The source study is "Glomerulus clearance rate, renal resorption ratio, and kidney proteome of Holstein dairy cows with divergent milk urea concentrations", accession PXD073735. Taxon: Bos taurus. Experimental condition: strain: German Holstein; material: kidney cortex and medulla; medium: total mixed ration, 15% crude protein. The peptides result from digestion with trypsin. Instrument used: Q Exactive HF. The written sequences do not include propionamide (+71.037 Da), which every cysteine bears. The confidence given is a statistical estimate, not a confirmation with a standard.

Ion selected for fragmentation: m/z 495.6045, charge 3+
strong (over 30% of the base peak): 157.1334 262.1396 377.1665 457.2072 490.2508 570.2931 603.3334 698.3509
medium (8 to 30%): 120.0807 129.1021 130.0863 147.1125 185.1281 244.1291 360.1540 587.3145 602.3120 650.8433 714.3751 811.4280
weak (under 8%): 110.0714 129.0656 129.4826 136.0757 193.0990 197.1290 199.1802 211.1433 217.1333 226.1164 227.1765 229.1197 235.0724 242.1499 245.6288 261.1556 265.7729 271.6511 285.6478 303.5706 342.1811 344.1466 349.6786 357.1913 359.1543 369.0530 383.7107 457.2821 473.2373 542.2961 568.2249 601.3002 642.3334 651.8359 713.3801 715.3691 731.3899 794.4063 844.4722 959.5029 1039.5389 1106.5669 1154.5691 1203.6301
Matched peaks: 147.1125 [y1 +K] | 262.1396 [y2 +D] | 377.1665 [y3 +D] | 490.2508 [y4 +I] | 245.6288 [y4++] | 603.3334 [y5 +I] | 731.3899 [y6 +Q] | 844.4722 [y7 +I] | 959.5029 [y8 +D] | 1106.5669 [y9 +F] | 1203.6301 [y10 +P] | 602.3120 [y10++] | 650.8433 [y11++ +P] | 185.1281 [b2 +AI] | 129.1021 [y1-H2O] | 130.0863 [y1-NH3] | 244.1291 [y2-H2O] | 359.1543 [y3-H2O] | 713.3801 [y6-H2O] | 357.1913 [y6-H2O++] | 642.3334 [y11-NH3++] | 157.1334 [a2] | 199.1802 [int II-CO] | 211.1433 [int IP] | 227.1765 [int II] | 229.1197 [int DI] | 242.1499 [int IQ] | 342.1811 [int PPF] | 344.1466 [int IDD] | 360.1540 [int PFD] | 457.2072 [int PPFD] | 473.2373 [int PFDI] | 570.2931 [int PPFDI] | 601.3002 [int PFDIQ] | 698.3509 [int PPFDIQ] | 120.0807 [immonium F]
Candidate sequences:
- AIPPFDIQIIDDK | secure
Modified residues: none; Calculated mass: 1483.7922 Da; Mass error: -0.4 ppm; Explained intensity: 81%; Backbone bonds with an ion: 11 of 12; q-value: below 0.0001; Protein match: Acyl-coenzyme A synthetase ACSM1, mitochondrial (ACSM1, Q9BEA2); Position in protein: 392-404; Precursor neutral mass: 1483.792 Da; Residues the ladder does not order: A1-I2